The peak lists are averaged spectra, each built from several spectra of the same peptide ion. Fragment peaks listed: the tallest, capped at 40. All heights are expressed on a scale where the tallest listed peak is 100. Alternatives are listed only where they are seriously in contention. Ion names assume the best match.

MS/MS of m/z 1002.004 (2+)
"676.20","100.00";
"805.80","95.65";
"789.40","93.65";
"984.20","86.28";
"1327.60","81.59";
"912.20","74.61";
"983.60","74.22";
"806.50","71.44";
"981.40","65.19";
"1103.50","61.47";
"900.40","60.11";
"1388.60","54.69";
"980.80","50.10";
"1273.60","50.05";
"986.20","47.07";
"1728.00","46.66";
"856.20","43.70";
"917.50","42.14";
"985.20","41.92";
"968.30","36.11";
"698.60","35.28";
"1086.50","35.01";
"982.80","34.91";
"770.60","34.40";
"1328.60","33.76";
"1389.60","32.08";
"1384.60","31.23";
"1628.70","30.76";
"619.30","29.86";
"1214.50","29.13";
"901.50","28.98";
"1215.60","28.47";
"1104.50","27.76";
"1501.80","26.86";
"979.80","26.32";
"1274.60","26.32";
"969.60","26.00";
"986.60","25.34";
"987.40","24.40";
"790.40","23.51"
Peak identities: 619.30 (y5), 676.20 (y6), 789.40 (y7), 790.40 (y7 isotope), 900.40 (b8), 901.50 (b8 isotope), 917.50 (y8), 1086.50 (b10), 1103.50 (y10), 1104.50 (y10 isotope), 1214.50 (b11), 1273.60 (y12), 1274.60 (y12 isotope), 1327.60 (b12), 1328.60 (b12 isotope), 1384.60 (b13), 1388.60 (y13), 1389.60 (y13 isotope), 1501.80 (y14), 1628.70 (b15), 1728.00 (y16)
Shortlist:
1. DC(+57.02)LLIDGLVSQLGDEVEK (0.99)
Elemental formula: C85H143N21O32S
Calculated monoisotopic mass: 2001.9929 Da
Backbone bonds with an ion: 10 of 17
Residues the ladder does not order: D1-C2, G7-L8, V9-S10, D14-E15, V16-K18

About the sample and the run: Taxon: Rattus norvegicus. Tandem mass spectra were obtained by CID. Low-resolution MS/MS; allow 0.5 m/z on fragment masses.